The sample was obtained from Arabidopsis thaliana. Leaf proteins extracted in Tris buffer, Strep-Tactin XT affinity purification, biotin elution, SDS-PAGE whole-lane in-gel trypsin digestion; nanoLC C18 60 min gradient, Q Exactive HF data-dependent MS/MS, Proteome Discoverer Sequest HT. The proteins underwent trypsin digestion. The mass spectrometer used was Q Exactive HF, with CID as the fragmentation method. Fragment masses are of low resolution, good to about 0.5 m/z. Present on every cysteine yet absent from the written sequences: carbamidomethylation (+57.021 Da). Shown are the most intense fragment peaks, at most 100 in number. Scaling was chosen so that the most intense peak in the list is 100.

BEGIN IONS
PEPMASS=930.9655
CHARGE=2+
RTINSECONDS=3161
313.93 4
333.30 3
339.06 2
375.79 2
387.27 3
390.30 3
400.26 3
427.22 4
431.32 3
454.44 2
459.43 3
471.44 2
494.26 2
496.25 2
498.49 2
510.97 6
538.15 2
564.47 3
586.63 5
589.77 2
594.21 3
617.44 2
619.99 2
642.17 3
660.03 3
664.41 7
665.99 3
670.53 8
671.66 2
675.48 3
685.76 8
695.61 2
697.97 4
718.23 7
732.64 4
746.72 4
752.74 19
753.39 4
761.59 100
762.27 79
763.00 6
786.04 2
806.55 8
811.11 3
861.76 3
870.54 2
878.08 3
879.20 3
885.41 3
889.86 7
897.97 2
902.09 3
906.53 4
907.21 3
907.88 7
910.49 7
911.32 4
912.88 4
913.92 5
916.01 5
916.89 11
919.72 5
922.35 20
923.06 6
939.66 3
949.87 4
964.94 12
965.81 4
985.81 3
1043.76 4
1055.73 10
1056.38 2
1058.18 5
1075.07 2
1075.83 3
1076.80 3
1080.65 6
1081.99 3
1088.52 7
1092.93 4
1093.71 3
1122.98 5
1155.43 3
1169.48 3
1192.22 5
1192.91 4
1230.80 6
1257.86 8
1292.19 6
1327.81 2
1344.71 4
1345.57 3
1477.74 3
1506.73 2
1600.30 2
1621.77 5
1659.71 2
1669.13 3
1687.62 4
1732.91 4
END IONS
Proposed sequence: (pyro)-QLDSSRVQSAMASIAASR, probability 99%
PTMs: cyclisation to pyroglutamate on the N-terminus
Formula: C75H129N25O28S
Error: +0.3 ppm
Backbone bonds with an ion: 9 of 17
Source protein: Nascent polypeptide-associated complex subunit alpha-like UBA domain-containing protein (At3g06610, A0A384KCV4)
Location: 36-53
Protein's organism: Arabidopsis thaliana
Residues whose order the peaks leave open: Q1-D3, S5-R6, V7-Q8, S9-A10, I14-A15, A16-R18
Assigned peaks: 333.30 = y3 | 427.22 = b4 | 496.25 = b5-H2O | 670.53 = b6 | 671.66 = b6 iso1 | 675.48 = y7 | 752.74 = y15-H2O(2+) or b7-NH3 | 761.59 = y15(2+) | 806.55 = y8 | 922.35 = parent-H2O(2+) | 964.94 = y10 | 965.81 = y10 iso1 | 1055.73 = b10 | 1257.86 = b12 | 1327.81 = b13-NH3 | 1344.71 = b13 | 1345.57 = b13 iso1 | 1669.13 = b17-H2O